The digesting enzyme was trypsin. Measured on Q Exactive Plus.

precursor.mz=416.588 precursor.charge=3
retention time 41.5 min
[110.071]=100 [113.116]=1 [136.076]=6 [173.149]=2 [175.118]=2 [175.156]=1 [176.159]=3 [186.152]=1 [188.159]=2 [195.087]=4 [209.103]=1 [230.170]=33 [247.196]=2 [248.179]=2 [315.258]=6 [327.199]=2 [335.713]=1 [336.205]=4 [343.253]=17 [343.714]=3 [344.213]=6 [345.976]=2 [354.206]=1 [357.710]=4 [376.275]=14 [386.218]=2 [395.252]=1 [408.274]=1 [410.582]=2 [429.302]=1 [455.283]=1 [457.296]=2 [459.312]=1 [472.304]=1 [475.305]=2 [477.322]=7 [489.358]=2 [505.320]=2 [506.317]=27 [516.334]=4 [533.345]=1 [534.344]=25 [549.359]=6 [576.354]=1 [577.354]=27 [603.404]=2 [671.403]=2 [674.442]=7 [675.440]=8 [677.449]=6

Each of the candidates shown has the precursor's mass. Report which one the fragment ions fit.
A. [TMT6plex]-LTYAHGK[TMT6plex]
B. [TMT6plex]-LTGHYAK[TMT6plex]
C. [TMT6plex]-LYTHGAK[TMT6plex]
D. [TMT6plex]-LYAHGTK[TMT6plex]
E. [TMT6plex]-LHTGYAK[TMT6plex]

Selected: D, [TMT6plex]-LYAHGTK[TMT6plex]. The number of matched b and y ions is 2 for A, 2 for B, 3 for C, 10 for D and 2 for E.

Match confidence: 99%
Matched peaks:
| m/z | ion |
|---|---|
| 110.07 | imm H |
| 136.08 | imm Y |
| 195.09 | internal HG |
| 209.10 | internal AH |
| 230.17 | intact tag |
| 315.26 | a1 |
| 327.20 | y4-H2O(2+) |
| 336.21 | y4(2+) |
| 343.25 | b1 |
| 357.71 | b4(2+) |
| 376.28 | y1 |
| 386.22 | b5(2+) |
| 410.58 | prec-H2O(3+) |
| 459.31 | y2-H2O |
| 477.32 | y2 |
| 506.32 | b2 |
| 516.33 | y3-H2O |
| 534.34 | y3 |
| 549.36 | a3 |
| 577.35 | b3 |
| 671.40 | y4 |